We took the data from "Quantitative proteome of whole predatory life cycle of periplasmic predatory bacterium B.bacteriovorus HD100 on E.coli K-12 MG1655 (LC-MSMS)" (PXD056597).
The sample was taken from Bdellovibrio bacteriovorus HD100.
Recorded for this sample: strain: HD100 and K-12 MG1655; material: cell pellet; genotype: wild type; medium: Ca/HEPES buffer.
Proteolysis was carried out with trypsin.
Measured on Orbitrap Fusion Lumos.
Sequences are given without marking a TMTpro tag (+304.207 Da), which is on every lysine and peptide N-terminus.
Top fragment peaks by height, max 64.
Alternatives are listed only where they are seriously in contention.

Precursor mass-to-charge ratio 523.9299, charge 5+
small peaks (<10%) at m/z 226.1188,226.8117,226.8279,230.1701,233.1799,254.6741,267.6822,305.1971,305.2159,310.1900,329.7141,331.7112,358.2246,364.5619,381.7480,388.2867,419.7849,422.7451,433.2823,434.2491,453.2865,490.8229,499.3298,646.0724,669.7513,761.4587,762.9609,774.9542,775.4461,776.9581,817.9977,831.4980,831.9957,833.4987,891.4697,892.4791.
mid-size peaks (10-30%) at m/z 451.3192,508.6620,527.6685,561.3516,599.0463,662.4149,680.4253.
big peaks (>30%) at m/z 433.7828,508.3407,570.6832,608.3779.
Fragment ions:
- internal PQ, 226.1188
- y2^2, 254.6741
- y3^2, 305.1971
- cleaved tag, 305.2159
- y4-H2O^2, 331.7112
- b2^2, 433.7828
- y1, 451.3192
- y2, 508.3407
- b5^3, 508.6620
- b6^3, 527.6685
- b7^3, 570.6832
- b8^3, 608.3779
- b9^3, 646.0724
- y4-H2O, 662.4149
- b10^3, 669.7513
- y4, 680.4253
Candidate: EKPQKGEIIATGK - 99%
Mods: only the fixed ones; Calculated mass: 2614.6164 Da; Precursor mass error: -1.3 ppm; Matched intensity: 72%; Bonds covered: 9 of 12; From protein: Co-chaperonin GroES (groES, Q6MRI2); Organism: Bdellovibrio bacteriovorus; Precursor neutral mass: 2614.613 Da